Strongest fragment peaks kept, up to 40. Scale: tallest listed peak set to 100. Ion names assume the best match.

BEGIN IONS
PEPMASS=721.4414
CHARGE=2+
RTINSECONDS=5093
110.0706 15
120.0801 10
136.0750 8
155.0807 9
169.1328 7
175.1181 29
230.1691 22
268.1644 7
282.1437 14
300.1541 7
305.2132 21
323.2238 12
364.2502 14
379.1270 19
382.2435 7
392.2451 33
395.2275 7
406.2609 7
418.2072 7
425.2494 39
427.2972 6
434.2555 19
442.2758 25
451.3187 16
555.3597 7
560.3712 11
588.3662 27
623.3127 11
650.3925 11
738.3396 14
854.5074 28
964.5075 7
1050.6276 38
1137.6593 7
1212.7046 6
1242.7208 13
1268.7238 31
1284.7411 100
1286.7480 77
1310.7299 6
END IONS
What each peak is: 425.2494 -> y4-NH3; 1050.6276 -> y10; 392.2451 -> b1; 175.1181 -> y1; 854.5074 -> y8; 588.3662 -> b3; 442.2758 -> y4; 305.2132 -> whole tag; 364.2502 -> a1; 282.1437 -> PTT-H2O internal; 560.3712 -> a3; 555.3597 -> y5; 300.1541 -> PTT internal; 395.2275 -> PVPT internal; 268.1644 -> LPG internal
Top hit: [+304.2071]-SPVPTTLPGLR
Confidence: 99%
Mods: a TMTpro tag on the N-terminus; Chemical formula: C59[13C]7H113N15[15N]2O18; Theoretical neutral mass: 1440.8625 Da; Matched intensity: 41%; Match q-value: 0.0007; Measured neutral mass: 1440.868 Da; Order taken from the database: P2-V3, P4-T6, P8-L10

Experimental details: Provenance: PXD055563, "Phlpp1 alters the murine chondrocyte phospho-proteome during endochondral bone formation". The sample was prepared from Mus musculus. Sample conditions: material: chondrocytes; extract: total protein (unenriched); fraction: 11. Proteins were cut into peptides with trypsin. Instrument used: Orbitrap Fusion Lumos.